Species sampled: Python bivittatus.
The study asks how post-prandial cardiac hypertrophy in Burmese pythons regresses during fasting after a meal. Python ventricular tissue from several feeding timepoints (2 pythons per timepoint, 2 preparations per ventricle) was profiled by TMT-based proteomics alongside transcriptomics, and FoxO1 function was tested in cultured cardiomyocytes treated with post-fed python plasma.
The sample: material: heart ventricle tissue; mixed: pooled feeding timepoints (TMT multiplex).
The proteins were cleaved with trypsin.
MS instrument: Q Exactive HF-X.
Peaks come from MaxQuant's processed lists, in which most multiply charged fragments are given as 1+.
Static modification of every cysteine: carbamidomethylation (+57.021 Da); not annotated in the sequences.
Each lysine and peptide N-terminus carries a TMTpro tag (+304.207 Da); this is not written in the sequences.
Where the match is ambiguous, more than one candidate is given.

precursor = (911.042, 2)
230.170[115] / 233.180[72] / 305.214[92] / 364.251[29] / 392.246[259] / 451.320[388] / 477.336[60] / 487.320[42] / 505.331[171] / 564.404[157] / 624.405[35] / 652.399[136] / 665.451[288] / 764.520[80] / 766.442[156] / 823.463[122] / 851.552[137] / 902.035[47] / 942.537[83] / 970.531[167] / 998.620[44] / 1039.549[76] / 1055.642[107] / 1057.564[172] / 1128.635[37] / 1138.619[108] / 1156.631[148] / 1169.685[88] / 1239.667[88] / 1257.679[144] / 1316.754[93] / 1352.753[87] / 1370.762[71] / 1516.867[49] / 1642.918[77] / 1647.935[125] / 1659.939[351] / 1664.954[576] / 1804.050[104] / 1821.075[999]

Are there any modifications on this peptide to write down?
No, none.

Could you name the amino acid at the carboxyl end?
It is lysine (K).

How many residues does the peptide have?
It has 11 residues.

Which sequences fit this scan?
1. SIFNGFSVTIK, near certain, 99%

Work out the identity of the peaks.
451.320 → y1
564.404 → y2
665.451 → y3
764.520 → y4
851.552 → y5
998.620 → y6
1055.642 → y7
1169.685 → y8
1316.754 → y9
392.246 → b1
505.331 → b2
652.399 → b3
766.442 → b4
823.463 → b5
970.531 → b6
1057.564 → b7
1156.631 → b8
1257.679 → b9
1370.762 → b10
487.320 → b2-18
1039.549 → b7-18
1138.619 → b8-18
1239.667 → b9-18
1352.753 → b10-18
364.251 → a1
477.336 → a2
624.405 → a3
942.537 → a6
1128.635 → a8
902.035 → prec-18^2
1821.075 → prec
305.214 → cleaved tag

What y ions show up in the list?
y1, y2, y3, y4, y5, y6, y7, y8 and y9.

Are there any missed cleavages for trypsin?
None were missed.

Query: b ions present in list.
b1, b2, b3, b4, b5, b6, b7, b8, b9 and b10.

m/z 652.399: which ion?
That's b3 at m/z 652.399, in other words the first 3 residues (SIF), charge 1+.